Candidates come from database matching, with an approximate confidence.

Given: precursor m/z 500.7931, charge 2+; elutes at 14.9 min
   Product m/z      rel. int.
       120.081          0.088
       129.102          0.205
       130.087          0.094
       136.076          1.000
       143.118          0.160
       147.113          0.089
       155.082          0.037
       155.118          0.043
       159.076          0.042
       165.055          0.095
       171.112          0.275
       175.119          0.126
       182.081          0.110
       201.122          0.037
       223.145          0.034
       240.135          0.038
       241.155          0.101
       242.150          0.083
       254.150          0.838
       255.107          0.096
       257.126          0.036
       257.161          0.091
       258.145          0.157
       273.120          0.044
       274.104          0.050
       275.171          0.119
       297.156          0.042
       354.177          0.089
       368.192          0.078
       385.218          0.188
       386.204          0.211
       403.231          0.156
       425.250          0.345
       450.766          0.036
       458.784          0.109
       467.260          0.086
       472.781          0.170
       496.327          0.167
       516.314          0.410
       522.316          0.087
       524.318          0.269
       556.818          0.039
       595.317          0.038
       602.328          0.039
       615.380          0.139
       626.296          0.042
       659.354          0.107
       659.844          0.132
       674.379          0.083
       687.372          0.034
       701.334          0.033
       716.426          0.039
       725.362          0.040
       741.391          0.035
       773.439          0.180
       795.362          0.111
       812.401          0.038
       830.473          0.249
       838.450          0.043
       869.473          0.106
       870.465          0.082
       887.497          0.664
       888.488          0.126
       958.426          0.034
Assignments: y(9) at 887.497, y(4) at 516.314, b(2) at 171.112, y(8) at 830.473, b(5) at 386.204, y(1)-H2O at 129.102, y(3)-H2O at 385.218, y(7) at 773.439, a(2) at 143.118, y(2)-NH3 at 258.145, y(3) at 403.231, y(5) at 615.380, y(2) at 275.171, y(9)-H2O at 869.473, y(1)-NH3 at 130.087, y(2)-H2O at 257.161, y(1) at 147.113, b(6)-H2O at 467.260, y(9)-NH3 at 870.465, b(5)-H2O at 368.192, int(GGGT) at 273.120, y(6) at 716.426
Plausible peptides:
1) LGGGTVLQQK (0.99)
Molecular formula: C43H77N13O14
Mass error: +0.4 ppm
Explained intensity: 43%
Backbone bonds with an ion: 9 of 9
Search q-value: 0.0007
Protein: Penicillin-binding protein activator LpoA (lpoA, P45464)
Residues: 469-478
Taxon: Escherichia coli

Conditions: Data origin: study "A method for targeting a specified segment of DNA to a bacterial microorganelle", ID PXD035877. Organism: Escherichia coli. The study repurposes the Citrobacter freundii propanediol utilisation (Pdu) microcompartment, expressed in Escherichia coli, to package a specified DNA segment via an engineered LacI repressor targeted into the shell lumen. Twin-Strep-tagged microcompartments were affinity-purified, separated by SDS-PAGE, and selected gel bands were analysed by mass spectrometry to identify shell proteins and the PduD(1-18)-LacI-EGFP fusion. Sample details: strain: JW0336 (Keio collection, lacI deletion); material: affinity-purified Pdu microcompartments; treatment: L-arabinose induction; dose: 0.4% L-arabinose; time: 1 h induction; medium: M9 minimal medium with 0.2% glucose; extract: SDS-PAGE gel band tryptic digest; method: nanoLC C18, solariX XR FT-ICR, HCD MS/MS. Protease for the digest: trypsin. MS2 fragmentation method: HCD.